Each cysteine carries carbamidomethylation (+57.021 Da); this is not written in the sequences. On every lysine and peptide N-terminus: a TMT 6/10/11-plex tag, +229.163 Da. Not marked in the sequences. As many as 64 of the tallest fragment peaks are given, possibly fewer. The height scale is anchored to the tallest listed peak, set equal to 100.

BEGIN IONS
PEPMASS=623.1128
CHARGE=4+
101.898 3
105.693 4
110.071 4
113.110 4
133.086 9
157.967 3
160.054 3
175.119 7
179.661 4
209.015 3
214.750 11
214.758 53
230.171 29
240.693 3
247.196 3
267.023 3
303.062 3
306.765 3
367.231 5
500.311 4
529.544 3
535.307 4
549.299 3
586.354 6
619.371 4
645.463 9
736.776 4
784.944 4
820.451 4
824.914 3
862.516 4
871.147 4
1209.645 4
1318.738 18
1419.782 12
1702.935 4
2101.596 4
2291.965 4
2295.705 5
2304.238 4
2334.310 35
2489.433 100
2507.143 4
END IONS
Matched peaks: 175.119 [y1], 230.171 [tag ion], 500.311 [y7(2+)], 549.299 [y15(3+)], 586.354 [y9(2+)], 645.463 [y3], 1318.738 [b10], 1419.782 [b11], 2489.433 [p]
Candidate: LKGSGASSGDTAPAADKLR
Probability: 90%
Competing matches: n/a
Elemental formula: C98[13C]12H188N27[15N]3O34 | Monoisotopic mass: 2488.4218 Da | Precursor mass error: +0.1 ppm | Intensity explained: 46% | Bond coverage: 6 of 18 | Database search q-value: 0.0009 | From protein: Alpha-1,2-mannosyltransferase ALG9 (ALG9, Q9H6U8) | Position in protein: 10-28 | Species: Homo sapiens | Observed mass: 2488.422 Da | Residues whose order the peaks leave open: L1-S4, G5-D10, P13-D16, K17-L18

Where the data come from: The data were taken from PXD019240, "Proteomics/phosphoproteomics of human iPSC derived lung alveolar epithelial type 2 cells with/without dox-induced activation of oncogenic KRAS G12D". Sample species: Homo sapiens. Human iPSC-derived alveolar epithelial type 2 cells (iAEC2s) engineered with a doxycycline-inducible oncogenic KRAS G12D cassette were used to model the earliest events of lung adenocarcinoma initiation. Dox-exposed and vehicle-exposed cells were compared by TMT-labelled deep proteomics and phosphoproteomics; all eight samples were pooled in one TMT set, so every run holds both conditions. The sample: strain: iPSC line with NKX2-1 GFP and SFTPC tdTomato reporters; material: iPSC-derived alveolar epithelial type 2 cells; genotype: doxycycline-inducible KRAS G12D in AAVS1; extract: whole proteome; tmt mix: doxycycline vs vehicle. The proteins were cleaved with trypsin. The spectra were recorded on Q Exactive HF-X. Note that fragments of known charge are reported as if singly charged.